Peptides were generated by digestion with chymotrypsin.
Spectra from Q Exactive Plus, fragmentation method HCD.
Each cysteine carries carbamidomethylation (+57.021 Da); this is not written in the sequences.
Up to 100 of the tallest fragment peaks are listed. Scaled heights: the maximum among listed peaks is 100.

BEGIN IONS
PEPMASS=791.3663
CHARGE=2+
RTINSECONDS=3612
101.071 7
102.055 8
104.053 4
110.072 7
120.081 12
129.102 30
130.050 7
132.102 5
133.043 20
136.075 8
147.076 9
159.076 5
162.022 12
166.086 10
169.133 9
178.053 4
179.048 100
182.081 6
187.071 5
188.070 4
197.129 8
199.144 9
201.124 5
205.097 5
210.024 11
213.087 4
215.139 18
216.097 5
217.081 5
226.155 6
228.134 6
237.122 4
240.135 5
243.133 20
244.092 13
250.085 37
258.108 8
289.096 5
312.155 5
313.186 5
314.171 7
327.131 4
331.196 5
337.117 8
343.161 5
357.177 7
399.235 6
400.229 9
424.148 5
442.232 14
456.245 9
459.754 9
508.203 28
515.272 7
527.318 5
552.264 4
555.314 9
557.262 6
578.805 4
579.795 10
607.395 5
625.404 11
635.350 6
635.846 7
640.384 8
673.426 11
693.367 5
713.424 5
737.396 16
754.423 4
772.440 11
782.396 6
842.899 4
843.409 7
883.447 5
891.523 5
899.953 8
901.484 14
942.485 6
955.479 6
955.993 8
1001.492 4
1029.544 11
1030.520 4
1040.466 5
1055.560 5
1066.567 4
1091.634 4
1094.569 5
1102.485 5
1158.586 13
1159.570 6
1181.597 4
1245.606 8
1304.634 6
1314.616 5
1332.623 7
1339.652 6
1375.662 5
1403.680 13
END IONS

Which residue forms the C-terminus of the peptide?
Cysteine (C)

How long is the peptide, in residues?
It contains 13 residues.

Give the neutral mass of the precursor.
Applying (m/z − 1.00728) × 2 yields 1580.718 Da.

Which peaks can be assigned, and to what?
179.05 y1 +C, 250.09 y2 +A, 337.12 y3 +S, 424.15 y4 +S, 243.13 b2 +EI, 399.24 b3 +R, 625.40 b5 +LL, 772.44 b6 +M[+15.9949], 901.48 b7 +E, 1029.54 b8 +Q, 515.27 b8²⁺, 1158.59 b9 +E, 579.80 b9²⁺, 1245.61 b10 +S, 1332.62 b11 +S, 1403.68 b12 +A, 607.40 b5-H2O, 754.42 b6-H2O, 442.23 b7-H2O²⁺, 1314.62 b11-H2O, 102.06 a1, 215.14 a2, 101.07 Q immonium, 104.05 M immonium, 133.04 C(cam) immonium

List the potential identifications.
EIRLLM[+15.9949]EQESSAC
Conf.: 99%

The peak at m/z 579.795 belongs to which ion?
Ion: b9²⁺. m/z: 579.795. Corresponds to the first 9 residues (EIRLLMEQE), charge 2+.

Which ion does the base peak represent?
That peak, m/z 179.048, is y1: the last residue (C), charge 1+.